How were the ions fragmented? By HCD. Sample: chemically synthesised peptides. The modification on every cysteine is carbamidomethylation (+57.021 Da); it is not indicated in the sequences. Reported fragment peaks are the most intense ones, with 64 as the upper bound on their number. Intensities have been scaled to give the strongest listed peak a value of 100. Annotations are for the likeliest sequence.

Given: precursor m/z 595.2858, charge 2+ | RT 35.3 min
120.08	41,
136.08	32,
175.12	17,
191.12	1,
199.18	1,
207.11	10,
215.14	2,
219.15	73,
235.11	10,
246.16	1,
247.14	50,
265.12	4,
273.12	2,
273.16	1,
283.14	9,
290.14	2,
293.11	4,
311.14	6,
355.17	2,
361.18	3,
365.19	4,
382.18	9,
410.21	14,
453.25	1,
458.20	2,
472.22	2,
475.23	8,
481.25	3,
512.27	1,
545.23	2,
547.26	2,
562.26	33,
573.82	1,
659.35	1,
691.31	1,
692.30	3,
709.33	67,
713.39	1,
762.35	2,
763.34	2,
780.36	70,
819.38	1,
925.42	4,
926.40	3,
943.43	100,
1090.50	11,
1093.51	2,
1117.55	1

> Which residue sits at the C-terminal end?
R (arginine).

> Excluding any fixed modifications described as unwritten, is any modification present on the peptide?
No, none.

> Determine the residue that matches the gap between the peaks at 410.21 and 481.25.
The step is 71.04; alanine (A) has residue mass 71.04 and matches it.

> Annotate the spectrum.
175.12 y1, 290.14 y2, 361.18 y3, 475.23 y4, 562.26 y5, 709.33 y6, 355.17 y6^2, 780.36 y7, 943.43 y8, 472.22 y8^2, 1090.50 y9, 247.14 b2, 410.21 b3, 481.25 b4, 273.12 y2-NH3, 458.20 y4-NH3, 545.23 y5-NH3, 691.31 y6-H2O, 692.30 y6-NH3, 762.35 y7-H2O, 763.34 y7-NH3, 382.18 y7-NH3^2, 925.42 y8-H2O, 926.40 y8-NH3, 219.15 a2, 453.25 a4, 207.11 YA-CO internal, 235.11 YA internal, 283.14 FY-CO internal, 311.14 FY internal, 120.08 Imm-F, 136.08 Imm-Y

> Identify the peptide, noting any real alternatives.
VFYAFSNADR, firm, 99%

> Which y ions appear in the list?
y1, y2, y3, y4, y5, y6, y7, y8 and y9.

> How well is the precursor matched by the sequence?
Theoretical m/z = 595.2855, thus error = +0.6 ppm.

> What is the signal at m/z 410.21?
m/z 410.21 is identified as b3, representing the first 3 residues (VFY), charge 1+.

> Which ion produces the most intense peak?
The peak at m/z 943.43 is assigned to y8, which represents the last 8 residues (YAFSNADR), charge 1+.